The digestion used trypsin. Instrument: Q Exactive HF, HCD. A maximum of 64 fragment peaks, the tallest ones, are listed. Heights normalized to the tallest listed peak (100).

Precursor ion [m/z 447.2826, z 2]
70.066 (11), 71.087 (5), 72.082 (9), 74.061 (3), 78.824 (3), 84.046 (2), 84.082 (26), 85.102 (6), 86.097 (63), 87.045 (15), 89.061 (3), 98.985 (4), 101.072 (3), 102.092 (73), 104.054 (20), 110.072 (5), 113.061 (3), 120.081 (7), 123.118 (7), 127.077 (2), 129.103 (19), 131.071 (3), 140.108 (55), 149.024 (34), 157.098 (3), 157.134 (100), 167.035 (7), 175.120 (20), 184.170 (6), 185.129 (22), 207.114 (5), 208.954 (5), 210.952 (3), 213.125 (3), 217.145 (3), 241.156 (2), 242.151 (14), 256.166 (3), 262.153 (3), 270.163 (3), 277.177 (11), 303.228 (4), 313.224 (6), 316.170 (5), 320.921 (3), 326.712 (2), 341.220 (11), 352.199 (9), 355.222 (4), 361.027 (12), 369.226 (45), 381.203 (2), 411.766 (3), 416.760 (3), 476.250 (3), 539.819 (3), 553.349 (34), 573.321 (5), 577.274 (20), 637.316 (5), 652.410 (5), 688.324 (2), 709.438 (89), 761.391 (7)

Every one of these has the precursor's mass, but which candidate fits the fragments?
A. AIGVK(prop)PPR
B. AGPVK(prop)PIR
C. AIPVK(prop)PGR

The answer is A. Tally of matched b and y ions: 12 for A, 2 for B and 5 for C.

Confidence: 0.90
Labelled peaks:
ion	m/z
y1	175.120
y3	369.226
y4	553.349
y4(2+)	277.177
y5	652.410
y5(2+)	326.712
y6	709.438
y6(2+)	355.222
y7(2+)	411.766
b2	185.129
b3	242.151
b4	341.220
y3-17	352.199
a2	157.134
a4	313.224
int(GV-28)	129.103
int(GV)	157.098
imm(P)	70.066
imm(V)	72.082
imm(L/I)	86.097